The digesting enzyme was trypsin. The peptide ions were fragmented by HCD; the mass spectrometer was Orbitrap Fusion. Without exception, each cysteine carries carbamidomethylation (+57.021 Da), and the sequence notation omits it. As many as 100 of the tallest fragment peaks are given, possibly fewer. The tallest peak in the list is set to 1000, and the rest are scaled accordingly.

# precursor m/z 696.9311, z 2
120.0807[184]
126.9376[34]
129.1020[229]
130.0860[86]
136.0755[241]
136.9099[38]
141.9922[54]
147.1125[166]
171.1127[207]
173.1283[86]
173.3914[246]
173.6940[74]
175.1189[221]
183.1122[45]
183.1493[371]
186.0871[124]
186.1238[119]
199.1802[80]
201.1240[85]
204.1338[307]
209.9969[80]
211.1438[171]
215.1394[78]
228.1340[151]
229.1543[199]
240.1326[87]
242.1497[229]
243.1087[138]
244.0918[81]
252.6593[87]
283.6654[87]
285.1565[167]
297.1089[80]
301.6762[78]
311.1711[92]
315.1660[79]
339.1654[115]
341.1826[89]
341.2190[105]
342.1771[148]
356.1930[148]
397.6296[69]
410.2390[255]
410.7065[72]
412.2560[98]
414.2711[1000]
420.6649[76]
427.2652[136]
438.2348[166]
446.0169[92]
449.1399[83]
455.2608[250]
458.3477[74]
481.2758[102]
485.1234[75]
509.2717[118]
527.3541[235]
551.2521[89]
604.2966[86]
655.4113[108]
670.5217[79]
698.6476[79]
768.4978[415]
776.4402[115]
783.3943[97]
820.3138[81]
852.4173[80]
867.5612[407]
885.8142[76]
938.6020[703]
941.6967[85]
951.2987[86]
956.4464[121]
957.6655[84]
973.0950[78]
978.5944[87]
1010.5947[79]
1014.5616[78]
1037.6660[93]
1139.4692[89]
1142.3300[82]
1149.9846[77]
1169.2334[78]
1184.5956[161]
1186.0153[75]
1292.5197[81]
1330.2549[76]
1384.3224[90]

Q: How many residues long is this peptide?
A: 14 residues long.

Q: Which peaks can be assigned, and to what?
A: 147.1125 -> y(1), 204.1338 -> y(2), 414.2711 -> y(4), 527.3541 -> y(5), 655.4113 -> y(6), 768.4978 -> y(7), 867.5612 -> y(8), 938.6020 -> y(9), 1037.6660 -> y(10), 171.1127 -> b(2), 242.1497 -> b(3), 356.1930 -> b(4), 455.2608 -> b(5), 129.1020 -> y(1)-H2O, 130.0860 -> y(1)-NH3, 186.1238 -> y(2)-H2O, 339.1654 -> b(4)-NH3, 438.2348 -> b(5)-NH3, 509.2717 -> b(6)-NH3, 427.2652 -> a(5), 243.1087 -> int. GAN, 285.1565 -> int. ANV, 341.2190 -> int. VLQ, 342.1771 -> int. GANV, 412.2560 -> int. AVLQ

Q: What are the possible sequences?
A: LGANVAVLQLPIGK
Probability correct: 0.99

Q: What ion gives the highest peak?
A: Ion: y(4). m/z: 414.2711. Corresponds to the last 4 residues (PIGK), charge 1+.

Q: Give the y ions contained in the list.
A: y1, y2, y4, y5, y6, y7, y8, y9 and y10.

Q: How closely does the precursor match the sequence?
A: By calculation the m/z is 696.9323, which means an error of -1.7 ppm.